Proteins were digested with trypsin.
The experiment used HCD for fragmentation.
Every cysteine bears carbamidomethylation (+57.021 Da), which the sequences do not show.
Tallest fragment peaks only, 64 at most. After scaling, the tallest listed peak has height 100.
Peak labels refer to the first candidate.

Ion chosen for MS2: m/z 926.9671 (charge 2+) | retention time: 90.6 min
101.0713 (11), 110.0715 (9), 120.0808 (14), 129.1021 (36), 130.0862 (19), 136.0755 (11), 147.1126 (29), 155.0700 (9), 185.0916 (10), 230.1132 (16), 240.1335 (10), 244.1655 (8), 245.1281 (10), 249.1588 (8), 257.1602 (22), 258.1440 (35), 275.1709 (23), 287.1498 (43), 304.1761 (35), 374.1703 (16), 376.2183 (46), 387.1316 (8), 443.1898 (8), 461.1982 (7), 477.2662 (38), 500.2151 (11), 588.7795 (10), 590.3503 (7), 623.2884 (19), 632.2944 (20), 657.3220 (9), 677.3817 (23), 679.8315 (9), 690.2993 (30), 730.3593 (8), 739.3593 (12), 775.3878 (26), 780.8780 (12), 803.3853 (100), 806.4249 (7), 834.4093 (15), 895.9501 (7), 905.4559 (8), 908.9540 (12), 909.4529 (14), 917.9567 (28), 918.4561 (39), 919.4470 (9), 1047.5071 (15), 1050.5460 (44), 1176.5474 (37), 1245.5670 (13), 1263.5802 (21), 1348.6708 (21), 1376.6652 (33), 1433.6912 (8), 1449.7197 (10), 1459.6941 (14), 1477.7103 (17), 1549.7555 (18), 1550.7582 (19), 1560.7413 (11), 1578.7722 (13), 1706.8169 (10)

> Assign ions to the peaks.
y1 147.11, y2 275.17, y3 376.22, y4 477.27, y5 590.35, y6 677.38, y7 806.42, y9 1050.55, y13 1549.76, y13++ 775.39, b2 304.18, b5 690.30, b6 803.39, b8 1047.51, b9 1176.55, b9++ 588.78, b10 1263.58, b10++ 632.29, b11 1376.67, b12 1477.71, b12++ 739.36, b13 1578.77, b14 1706.82, y1-H2O 129.10, y1-NH3 130.09, y2-H2O 257.16, y2-NH3 258.14, b2-NH3 287.15, b10-H2O 1245.57, b10-H2O++ 623.29, b11-H2O++ 679.83, b12-H2O 1459.69, b12-H2O++ 730.36, b13-H2O 1560.74, b13-H2O++ 780.88, a11 1348.67, a12 1449.72, a13 1550.76, precursor-H2O++ 917.96, precursor-NH3++ 918.46, internal TQ 230.11, internal PF 245.13, internal PFE 374.17, internal PCE 387.13, internal PCEI 500.22, Q immonium 101.07, F immonium 120.08

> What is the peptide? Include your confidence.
{"FRPCEIPFESLTTQK": "very high"}

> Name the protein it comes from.
Stabilizer of axonemal microtubules 1 (SAXO1, Q8IYX7), residues 227 to 241.

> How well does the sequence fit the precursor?
A theoretical m/z of 926.9667 puts the error at +0.4 ppm.

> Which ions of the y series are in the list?
y1, y2, y3, y4, y5, y6, y7, y9 and y13.